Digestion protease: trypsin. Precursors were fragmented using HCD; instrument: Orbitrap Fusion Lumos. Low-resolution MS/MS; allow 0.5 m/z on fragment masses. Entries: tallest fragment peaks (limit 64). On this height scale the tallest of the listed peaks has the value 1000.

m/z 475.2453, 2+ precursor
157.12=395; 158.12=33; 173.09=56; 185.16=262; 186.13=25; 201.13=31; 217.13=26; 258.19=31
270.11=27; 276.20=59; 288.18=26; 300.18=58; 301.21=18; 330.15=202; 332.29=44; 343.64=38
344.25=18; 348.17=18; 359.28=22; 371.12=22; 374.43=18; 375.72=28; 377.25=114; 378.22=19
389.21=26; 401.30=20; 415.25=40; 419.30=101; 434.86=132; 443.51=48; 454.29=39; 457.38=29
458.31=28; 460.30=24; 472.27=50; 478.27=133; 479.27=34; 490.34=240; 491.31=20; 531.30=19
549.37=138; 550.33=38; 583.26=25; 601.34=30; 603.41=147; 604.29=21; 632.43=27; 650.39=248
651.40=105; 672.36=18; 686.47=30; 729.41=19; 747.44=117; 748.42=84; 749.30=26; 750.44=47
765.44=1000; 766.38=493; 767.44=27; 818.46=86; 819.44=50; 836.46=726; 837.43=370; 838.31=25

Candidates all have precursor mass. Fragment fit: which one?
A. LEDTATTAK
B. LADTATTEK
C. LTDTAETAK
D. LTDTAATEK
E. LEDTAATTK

B
b and y ions with a match: 2 for A, 11 for B, 2 for C, 4 for D and 3 for E.

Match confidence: firm
Ions assigned: 157.12 (a2) | 185.16 (b2) | 258.19 (y2-H2O) | 276.20 (y2) | 300.18 (b3) | 359.28 (y3-H2O) | 377.25 (y3) | 378.22 (y3 13C) | 401.30 (b4) | 454.29 (b5-H2O) | 460.30 (y4-H2O) | 472.27 (b5) | 478.27 (y4) | 479.27 (y4 13C) | 531.30 (y5-H2O) | 549.37 (y5) | 550.33 (y5 13C) | 632.43 (y6-H2O) | 650.39 (y6) | 651.40 (y6 13C) | 747.44 (y7-H2O) | 765.44 (y7) | 766.38 (y7 13C) | 818.46 (y8-H2O) | 836.46 (y8) | 837.43 (y8 13C)